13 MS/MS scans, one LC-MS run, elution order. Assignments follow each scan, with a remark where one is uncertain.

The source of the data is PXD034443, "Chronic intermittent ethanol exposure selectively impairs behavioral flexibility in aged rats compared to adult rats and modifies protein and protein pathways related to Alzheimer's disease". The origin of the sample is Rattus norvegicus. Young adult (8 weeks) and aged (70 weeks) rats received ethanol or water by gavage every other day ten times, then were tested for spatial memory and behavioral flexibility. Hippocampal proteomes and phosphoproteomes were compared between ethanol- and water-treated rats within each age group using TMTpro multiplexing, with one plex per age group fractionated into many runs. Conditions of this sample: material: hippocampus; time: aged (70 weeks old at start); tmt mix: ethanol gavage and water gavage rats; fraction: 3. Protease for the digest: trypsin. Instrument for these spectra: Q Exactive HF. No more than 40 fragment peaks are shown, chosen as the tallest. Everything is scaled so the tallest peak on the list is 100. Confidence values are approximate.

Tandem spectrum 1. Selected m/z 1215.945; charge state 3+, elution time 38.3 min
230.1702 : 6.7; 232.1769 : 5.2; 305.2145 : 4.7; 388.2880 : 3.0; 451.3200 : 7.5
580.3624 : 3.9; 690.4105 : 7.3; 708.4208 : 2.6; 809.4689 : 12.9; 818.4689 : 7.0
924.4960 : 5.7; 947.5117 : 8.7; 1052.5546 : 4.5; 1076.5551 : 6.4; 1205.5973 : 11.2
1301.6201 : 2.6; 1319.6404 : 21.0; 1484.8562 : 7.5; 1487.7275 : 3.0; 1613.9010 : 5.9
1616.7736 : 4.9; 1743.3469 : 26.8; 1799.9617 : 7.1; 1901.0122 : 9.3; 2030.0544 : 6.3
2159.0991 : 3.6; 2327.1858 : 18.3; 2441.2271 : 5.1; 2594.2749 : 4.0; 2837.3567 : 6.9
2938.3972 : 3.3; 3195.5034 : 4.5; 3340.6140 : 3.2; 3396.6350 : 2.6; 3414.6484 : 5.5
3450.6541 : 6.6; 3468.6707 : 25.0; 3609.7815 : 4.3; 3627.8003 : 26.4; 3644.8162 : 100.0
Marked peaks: 451.3200 [y1]; 580.3624 [y2]; 708.4208 [y3]; 809.4689 [y4]; 924.4960 [y5]; 1052.5546 [y6]; 1484.8562 [y7]; 1613.9010 [y8]; 1799.9617 [y10]; 1901.0122 [y11]; 2030.0544 [y12]; 2159.0991 [y13]; 2327.1858 [y15]; 2441.2271 [y16]; 690.4105 [b3]; 818.4689 [b4]; 947.5117 [b5]; 1076.5551 [b6]; 1205.5973 [b7]; 1319.6404 [b8]; 1487.7275 [b10]; 1616.7736 [b11]; 2594.2749 [b17]; 2837.3567 [b19]; 2938.3972 [b20]; 3195.5034 [b22]; 1301.6201 [b8-H2O]; 305.2145 [cleaved tag]
Possible sequences:
* [+42.0106]-SQK[+304.2071]QEEENPAEETGEEK[+304.2071]QDTQEK[+304.2071]	high
Organism: Rattus norvegicus

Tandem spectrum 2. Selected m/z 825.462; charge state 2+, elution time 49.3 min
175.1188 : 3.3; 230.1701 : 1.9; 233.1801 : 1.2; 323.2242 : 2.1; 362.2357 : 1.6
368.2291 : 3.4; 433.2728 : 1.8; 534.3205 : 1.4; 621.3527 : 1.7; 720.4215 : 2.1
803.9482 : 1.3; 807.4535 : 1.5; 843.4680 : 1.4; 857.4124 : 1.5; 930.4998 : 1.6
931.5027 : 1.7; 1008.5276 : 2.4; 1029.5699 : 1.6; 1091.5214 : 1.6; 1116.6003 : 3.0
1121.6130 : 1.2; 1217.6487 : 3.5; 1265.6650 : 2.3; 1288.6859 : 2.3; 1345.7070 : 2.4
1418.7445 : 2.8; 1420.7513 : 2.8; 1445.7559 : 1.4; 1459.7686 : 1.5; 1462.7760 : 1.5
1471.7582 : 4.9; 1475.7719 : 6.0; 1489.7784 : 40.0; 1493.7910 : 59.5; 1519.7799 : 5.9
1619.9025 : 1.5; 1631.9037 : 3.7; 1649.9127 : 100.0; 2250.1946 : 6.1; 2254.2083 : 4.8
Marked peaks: 175.1188 [y1]; 843.4680 [y9]; 930.4998 [y10]; 1029.5699 [y11]; 1116.6003 [y12]; 1217.6487 [y13]; 1288.6859 [y14]; 362.2357 [b1]; 433.2728 [b2]; 534.3205 [b3]; 621.3527 [b4]; 720.4215 [b5]; 807.4535 [b6]; 1008.5276 [b9]; 1121.6130 [b10]; 1265.6650 [b12]; 368.2291 [y3-NH3]; 1649.9127 [prec]; 931.5027 [y10 13C]
Possible sequences:
* [+304.2071]-GATSVSSGGLGSPLR	fairly high
Organism: Rattus norvegicus

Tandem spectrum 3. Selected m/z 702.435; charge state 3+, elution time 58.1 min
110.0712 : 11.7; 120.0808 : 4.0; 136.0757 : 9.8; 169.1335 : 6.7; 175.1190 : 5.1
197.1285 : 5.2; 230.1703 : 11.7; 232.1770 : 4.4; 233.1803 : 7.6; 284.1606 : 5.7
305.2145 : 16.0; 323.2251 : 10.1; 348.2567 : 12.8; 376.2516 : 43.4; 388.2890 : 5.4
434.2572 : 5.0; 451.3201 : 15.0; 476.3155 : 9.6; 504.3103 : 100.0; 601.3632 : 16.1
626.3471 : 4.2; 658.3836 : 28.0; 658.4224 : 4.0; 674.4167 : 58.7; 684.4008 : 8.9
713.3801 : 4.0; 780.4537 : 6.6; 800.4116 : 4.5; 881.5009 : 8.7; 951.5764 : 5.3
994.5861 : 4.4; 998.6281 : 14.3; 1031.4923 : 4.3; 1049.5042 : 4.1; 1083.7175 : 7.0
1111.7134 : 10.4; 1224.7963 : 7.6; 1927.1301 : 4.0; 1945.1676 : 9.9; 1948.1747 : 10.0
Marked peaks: 451.3201 [y1]; 780.4537 [y4]; 881.5009 [y5]; 994.5861 [y6]; 998.6281 [b3]; 1111.7134 [b4]; 1224.7963 [b5]; 1083.7175 [a4]; 120.0808 [imm. F]; 305.2145 [cleaved tag]
Possible sequences:
* [+304.2071]-K[+304.2071]FNILTSNQK[+304.2071]	fairly high

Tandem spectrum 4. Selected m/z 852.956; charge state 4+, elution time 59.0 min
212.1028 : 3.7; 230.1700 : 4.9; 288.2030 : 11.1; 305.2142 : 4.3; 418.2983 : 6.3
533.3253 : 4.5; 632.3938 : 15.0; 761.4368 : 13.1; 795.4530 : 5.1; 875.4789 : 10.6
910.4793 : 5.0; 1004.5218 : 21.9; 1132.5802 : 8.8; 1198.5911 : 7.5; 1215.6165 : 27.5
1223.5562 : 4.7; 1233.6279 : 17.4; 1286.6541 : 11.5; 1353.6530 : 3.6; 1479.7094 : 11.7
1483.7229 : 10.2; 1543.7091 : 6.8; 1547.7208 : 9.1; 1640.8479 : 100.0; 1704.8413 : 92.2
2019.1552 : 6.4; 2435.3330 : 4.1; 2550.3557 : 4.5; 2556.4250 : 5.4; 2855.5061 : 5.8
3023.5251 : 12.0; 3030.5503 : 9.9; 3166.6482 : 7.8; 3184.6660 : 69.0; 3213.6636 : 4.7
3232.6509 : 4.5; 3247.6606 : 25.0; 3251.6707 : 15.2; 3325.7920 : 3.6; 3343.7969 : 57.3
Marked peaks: 795.4530 [y5]; 910.4793 [y6]; 2019.1552 [y10]; 2435.3330 [b13-CH4SO]; 2550.3557 [b14-CH4SO]; 305.2142 [cleaved tag]
Possible sequences:
* [+304.2071]-M[+15.9949]TVAFEFEDK[+304.2071]K[+304.2071]EDDESAGK[+304.2071]	low

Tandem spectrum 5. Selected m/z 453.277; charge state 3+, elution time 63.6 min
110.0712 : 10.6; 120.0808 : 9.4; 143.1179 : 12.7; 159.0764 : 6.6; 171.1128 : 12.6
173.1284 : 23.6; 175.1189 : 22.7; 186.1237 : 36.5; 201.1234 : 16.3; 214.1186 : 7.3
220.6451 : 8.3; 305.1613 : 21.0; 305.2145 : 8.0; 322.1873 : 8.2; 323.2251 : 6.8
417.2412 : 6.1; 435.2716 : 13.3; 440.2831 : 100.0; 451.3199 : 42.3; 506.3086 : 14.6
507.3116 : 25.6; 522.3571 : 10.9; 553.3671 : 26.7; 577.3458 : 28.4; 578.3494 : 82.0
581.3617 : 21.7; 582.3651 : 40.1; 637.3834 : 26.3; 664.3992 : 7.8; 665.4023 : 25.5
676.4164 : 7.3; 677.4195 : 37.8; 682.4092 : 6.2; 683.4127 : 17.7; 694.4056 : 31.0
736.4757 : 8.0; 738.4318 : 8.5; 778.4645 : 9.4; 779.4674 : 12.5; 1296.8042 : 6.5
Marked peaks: 175.1189 [y1]; 322.1873 [y2]; 435.2716 [y3]; 506.3086 [y4]; 577.3458 [y5]; 676.4164 [y6]; 581.3617 [b2]; 682.4092 [b3]; 305.1613 [y2-NH3]; 664.3992 [b3-H2O]; 440.2831 [a1]; 553.3671 [a2]; 120.0808 [imm. F]; 305.2145 [cleaved tag]
Possible sequences:
* [+304.2071]-YLTVAAIFR	high

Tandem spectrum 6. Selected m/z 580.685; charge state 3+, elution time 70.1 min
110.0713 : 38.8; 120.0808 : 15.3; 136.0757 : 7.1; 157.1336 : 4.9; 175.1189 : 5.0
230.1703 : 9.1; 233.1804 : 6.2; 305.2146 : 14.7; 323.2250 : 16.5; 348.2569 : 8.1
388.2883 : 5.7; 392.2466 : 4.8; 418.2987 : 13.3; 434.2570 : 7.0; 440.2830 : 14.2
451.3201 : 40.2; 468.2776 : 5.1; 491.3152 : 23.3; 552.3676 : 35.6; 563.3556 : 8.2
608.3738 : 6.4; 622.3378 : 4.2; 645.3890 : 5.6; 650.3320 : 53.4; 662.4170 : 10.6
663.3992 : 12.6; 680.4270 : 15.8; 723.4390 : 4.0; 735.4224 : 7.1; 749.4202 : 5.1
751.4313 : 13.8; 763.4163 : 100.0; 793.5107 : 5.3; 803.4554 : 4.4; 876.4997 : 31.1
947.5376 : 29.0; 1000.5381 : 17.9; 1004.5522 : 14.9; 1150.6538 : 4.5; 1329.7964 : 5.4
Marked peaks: 451.3201 [y1]; 552.3676 [y2]; 680.4270 [y3]; 793.5107 [y4]; 434.2570 [b1]; 650.3320 [b3]; 763.4163 [b4]; 876.4997 [b5]; 947.5376 [b6]; 662.4170 [y3-H2O]; 663.3992 [y3-NH3]; 645.3890 [y9-NH3 2+]; 622.3378 [a3]; 735.4224 [a4]; 305.2146 [cleaved tag]
Possible sequences:
* [+304.2071]-ESELLALQTK[+304.2071]	fairly high

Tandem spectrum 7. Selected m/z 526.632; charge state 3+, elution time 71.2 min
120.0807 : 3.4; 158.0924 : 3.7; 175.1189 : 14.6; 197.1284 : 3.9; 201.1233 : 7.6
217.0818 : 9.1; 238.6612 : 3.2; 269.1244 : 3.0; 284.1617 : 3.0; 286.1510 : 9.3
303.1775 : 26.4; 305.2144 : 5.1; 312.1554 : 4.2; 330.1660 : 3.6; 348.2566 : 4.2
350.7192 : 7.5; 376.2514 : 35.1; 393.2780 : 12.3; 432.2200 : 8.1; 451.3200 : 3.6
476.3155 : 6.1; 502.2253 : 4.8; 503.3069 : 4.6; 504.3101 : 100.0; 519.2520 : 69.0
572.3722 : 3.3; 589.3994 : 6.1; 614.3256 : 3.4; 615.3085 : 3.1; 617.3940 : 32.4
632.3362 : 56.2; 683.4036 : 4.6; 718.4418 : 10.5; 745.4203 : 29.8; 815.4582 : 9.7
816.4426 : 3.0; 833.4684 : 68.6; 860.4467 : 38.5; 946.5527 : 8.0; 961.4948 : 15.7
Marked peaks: 175.1189 [y1]; 303.1775 [y2]; 432.2200 [y3]; 519.2520 [y4]; 632.3362 [y5]; 745.4203 [y6]; 860.4467 [y7]; 961.4948 [y8]; 376.2514 [b1]; 504.3101 [b2]; 617.3940 [b3]; 718.4418 [b4]; 833.4684 [b5]; 946.5527 [b6]; 158.0924 [y1-NH3]; 286.1510 [y2-NH3]; 502.2253 [y4-NH3]; 614.3256 [y5-H2O]; 615.3085 [y5-NH3]; 815.4582 [b5-H2O]; 816.4426 [b5-NH3]; 348.2566 [a1]; 476.3155 [a2]; 589.3994 [a3]; 201.1233 [internal LS]; 217.0818 [internal TD]; 312.1554 [internal LTD-H2O]; 330.1660 [internal LTD]; 305.2144 [cleaved tag]
Possible sequences:
* [+304.2071]-AQLTDLLSEQR	high
Organism: Rattus norvegicus

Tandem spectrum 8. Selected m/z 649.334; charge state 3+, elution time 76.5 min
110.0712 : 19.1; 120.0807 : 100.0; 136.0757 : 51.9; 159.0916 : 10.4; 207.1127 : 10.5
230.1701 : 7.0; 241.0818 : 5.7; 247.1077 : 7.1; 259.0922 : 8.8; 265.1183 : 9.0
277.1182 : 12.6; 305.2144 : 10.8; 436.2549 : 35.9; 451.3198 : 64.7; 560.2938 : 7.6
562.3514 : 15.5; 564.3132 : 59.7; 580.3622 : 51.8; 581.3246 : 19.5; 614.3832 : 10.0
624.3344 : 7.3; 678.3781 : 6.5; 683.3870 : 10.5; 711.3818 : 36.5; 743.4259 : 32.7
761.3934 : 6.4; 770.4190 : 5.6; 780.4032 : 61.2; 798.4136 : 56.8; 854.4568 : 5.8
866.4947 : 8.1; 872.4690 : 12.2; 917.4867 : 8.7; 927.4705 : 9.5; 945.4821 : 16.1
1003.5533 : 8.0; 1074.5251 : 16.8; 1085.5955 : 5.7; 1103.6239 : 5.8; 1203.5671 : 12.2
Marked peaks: 451.3198 [y1]; 580.3622 [y2]; 743.4259 [y3]; 872.4690 [y4]; 436.2549 [b1]; 564.3132 [b2]; 711.3818 [b3]; 798.4136 [b4]; 945.4821 [b5]; 1074.5251 [b6]; 1203.5671 [b7]; 562.3514 [y2-H2O]; 854.4568 [y4-H2O]; 780.4032 [b4-H2O]; 927.4705 [b5-H2O]; 683.3870 [a3]; 770.4190 [a4]; 917.4867 [a5]; 241.0818 [internal EE-H2O]; 259.0922 [internal EE]; 277.1182 [internal FE]; 120.0807 [imm. F]; 136.0757 [imm. Y]; 305.2144 [cleaved tag]
Possible sequences:
* [+304.2071]-MQFSFEEYEK[+304.2071]	high
Organism: Rattus norvegicus

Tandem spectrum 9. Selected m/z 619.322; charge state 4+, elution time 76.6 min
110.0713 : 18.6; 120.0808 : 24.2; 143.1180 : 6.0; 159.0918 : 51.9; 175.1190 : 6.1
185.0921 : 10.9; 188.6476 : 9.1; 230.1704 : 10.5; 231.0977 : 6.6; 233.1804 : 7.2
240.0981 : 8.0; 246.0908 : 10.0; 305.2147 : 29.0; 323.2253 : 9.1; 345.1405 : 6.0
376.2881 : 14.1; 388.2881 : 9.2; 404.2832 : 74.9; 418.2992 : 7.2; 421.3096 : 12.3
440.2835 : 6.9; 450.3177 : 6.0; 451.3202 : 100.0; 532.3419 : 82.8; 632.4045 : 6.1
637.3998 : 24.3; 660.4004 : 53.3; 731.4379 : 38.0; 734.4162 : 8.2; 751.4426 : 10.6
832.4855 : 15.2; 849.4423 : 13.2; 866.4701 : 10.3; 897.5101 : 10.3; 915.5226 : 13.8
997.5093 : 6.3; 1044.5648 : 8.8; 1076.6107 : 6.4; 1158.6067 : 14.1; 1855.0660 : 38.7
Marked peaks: 451.3202 [y1]; 637.3998 [y2]; 751.4426 [y3]; 866.4701 [y4]; 997.5093 [y5]; 404.2832 [b1]; 532.3419 [b2]; 660.4004 [b3]; 731.4379 [b4]; 832.4855 [b5]; 734.4162 [y3-NH3]; 849.4423 [y4-NH3]; 915.5226 [b6-H2O]; 1044.5648 [b7-H2O]; 1158.6067 [b8-H2O]; 376.2881 [a1]; 632.4045 [a3]; 231.0977 [internal TE]; 246.0908 [internal NM]; 345.1405 [internal TEN]; 159.0918 [imm. W]; 305.2147 [cleaved tag]
Possible sequences:
* [+304.2071]-VQQATTENMGLMDNWK[+304.2071]	high
Organism: Rattus norvegicus

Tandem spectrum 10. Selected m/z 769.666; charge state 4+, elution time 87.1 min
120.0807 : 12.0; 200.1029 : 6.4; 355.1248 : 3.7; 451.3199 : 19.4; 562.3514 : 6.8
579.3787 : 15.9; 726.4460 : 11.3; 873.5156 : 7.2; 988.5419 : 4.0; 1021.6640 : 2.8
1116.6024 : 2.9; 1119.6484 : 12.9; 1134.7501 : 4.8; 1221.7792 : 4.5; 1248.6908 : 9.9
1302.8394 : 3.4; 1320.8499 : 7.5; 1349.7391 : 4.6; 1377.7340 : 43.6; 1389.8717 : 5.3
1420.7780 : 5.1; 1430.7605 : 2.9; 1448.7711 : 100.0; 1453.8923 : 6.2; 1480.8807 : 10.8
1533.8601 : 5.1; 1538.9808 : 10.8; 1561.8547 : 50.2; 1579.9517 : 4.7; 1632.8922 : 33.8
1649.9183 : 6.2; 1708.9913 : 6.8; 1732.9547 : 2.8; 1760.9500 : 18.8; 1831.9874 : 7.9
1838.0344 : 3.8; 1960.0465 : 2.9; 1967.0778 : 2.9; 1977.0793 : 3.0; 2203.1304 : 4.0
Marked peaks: 451.3199 [y1]; 579.3787 [y2]; 726.4460 [y3]; 873.5156 [y4]; 988.5419 [y5]; 1116.6024 [y6]; 1119.6484 [b7]; 1248.6908 [b8]; 1377.7340 [b9]; 1448.7711 [b10]; 1561.8547 [b11]; 1632.8922 [b12]; 1760.9500 [b13]; 1831.9874 [b14]; 1960.0465 [b15]; 2203.1304 [b17]; 562.3514 [y2-NH3]; 1430.7605 [b10-H2O]; 1349.7391 [a9]; 1420.7780 [a10]; 1533.8601 [a11]; 1732.9547 [a13]; 200.1029 [internal AQ]; 120.0807 [imm. F]
Possible sequences:
* [+304.2071]-RPAVYIDEEALAQAQQDFFQK[+304.2071]	high
Organism: Rattus norvegicus

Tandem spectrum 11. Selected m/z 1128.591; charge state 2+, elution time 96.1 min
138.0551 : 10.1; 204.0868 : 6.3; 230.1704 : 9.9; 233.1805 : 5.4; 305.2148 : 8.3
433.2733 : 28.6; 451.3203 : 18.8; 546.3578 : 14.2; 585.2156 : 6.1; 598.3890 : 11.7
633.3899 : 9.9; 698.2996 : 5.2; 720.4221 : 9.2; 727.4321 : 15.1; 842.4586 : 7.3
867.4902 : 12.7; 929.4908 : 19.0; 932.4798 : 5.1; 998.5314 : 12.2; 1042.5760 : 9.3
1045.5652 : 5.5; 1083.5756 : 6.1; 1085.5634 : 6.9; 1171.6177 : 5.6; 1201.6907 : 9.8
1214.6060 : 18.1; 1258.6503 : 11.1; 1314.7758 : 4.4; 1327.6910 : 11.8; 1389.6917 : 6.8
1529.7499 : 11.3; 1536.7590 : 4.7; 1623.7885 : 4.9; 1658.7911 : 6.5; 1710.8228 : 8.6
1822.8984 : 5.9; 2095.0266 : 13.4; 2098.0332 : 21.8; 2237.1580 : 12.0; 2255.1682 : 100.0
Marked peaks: 451.3203 [y1]; 598.3890 [y2]; 727.4321 [y3]; 842.4586 [y4]; 929.4908 [y5]; 1042.5760 [y6]; 1171.6177 [y7]; 1258.6503 [y8]; 1389.6917 [y9]; 1536.7590 [y10]; 1623.7885 [y11]; 1710.8228 [y12]; 433.2733 [b1]; 546.3578 [b2]; 633.3899 [b3]; 720.4221 [b4]; 867.4902 [b5]; 998.5314 [b6]; 1085.5634 [b7]; 1214.6060 [b8]; 1327.6910 [b9]; 1529.7499 [b11]; 1658.7911 [b12]; 305.2148 [cleaved tag]
Possible sequences:
* [+304.2071]-QISSFMSEISDEFK[+304.2071]	high
Organism: Rattus norvegicus

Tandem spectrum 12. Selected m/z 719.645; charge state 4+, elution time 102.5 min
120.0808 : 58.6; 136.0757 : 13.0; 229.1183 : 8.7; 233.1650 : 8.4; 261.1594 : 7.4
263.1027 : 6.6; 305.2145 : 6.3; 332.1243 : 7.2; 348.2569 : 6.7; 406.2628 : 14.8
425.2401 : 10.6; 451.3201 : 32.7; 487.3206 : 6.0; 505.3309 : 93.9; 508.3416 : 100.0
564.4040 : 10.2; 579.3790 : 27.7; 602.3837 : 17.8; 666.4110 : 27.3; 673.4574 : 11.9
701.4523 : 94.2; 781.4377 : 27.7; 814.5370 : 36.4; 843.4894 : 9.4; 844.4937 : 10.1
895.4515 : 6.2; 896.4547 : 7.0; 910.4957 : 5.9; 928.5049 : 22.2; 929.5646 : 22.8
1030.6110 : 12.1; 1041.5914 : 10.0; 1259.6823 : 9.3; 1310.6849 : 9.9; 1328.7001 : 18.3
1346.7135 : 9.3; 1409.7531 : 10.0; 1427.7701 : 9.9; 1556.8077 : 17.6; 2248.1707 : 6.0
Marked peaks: 451.3201 [y1]; 508.3416 [y2]; 579.3790 [y3]; 666.4110 [y4]; 781.4377 [y5]; 928.5049 [y6]; 1041.5914 [y7]; 406.2628 [b1]; 505.3309 [b2]; 602.3837 [b3]; 701.4523 [b4]; 814.5370 [b5]; 929.5646 [b6]; 1030.6110 [b7]; 1259.6823 [b9]; 1346.7135 [b10]; 910.4957 [y6-H2O]; 487.3206 [b2-H2O]; 1328.7001 [b10-H2O]; 1427.7701 [b11-H2O]; 1556.8077 [b12-H2O]; 673.4574 [a4]; 229.1183 [internal LD]; 233.1650 [internal LF-CO]; 261.1594 [internal LF]; 263.1027 [internal FD]; 425.2401 [internal PVLD]; 120.0808 [imm. F]; 305.2145 [cleaved tag]
Possible sequences:
* [+304.2071]-TVPVLDTNDSVELFIFDSAGK[+304.2071]	high
Organism: Rattus norvegicus

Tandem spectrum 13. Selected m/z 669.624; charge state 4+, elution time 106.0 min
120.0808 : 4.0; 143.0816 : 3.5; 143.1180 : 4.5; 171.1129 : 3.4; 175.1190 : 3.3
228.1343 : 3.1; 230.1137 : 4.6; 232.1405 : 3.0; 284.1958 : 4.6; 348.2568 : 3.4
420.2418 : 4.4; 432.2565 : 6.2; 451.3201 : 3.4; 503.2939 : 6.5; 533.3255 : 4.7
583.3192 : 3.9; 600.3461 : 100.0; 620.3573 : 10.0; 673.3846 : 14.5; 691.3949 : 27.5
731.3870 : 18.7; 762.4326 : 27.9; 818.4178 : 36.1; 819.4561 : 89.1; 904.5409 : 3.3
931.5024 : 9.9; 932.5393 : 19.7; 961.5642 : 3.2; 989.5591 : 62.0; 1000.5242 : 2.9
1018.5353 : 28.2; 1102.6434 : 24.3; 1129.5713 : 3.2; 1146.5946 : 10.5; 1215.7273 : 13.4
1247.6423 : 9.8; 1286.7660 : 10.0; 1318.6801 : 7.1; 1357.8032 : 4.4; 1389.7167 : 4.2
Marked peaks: 175.1190 [y1]; 232.1405 [y2]; 432.2565 [y4]; 503.2939 [y5]; 600.3461 [y6]; 731.3870 [y7]; 818.4178 [y8]; 931.5024 [y9]; 1018.5353 [y10]; 1146.5946 [y11]; 1247.6423 [y12]; 1318.6801 [y13]; 1389.7167 [y14]; 420.2418 [b1]; 533.3255 [b2]; 620.3573 [b3]; 691.3949 [b4]; 762.4326 [b5]; 819.4561 [b6]; 932.5393 [b7]; 989.5591 [b8]; 1102.6434 [b9]; 1215.7273 [b10]; 1286.7660 [b11]; 1357.8032 [b12]; 583.3192 [y6-NH3]; 1000.5242 [y10-H2O]; 1129.5713 [y11-NH3]; 673.3846 [b4-H2O]; 904.5409 [a7]; 961.5642 [a8]; 143.0816 [internal AA]; 143.1180 [internal GI-CO]; 171.1129 [internal GI]; 228.1343 [internal GIG]; 230.1137 [internal TQ]; 284.1958 [internal IGL]
Possible sequences:
* [+304.2071]-DLSAAGIGLLAAATQSLSMPASLGR	high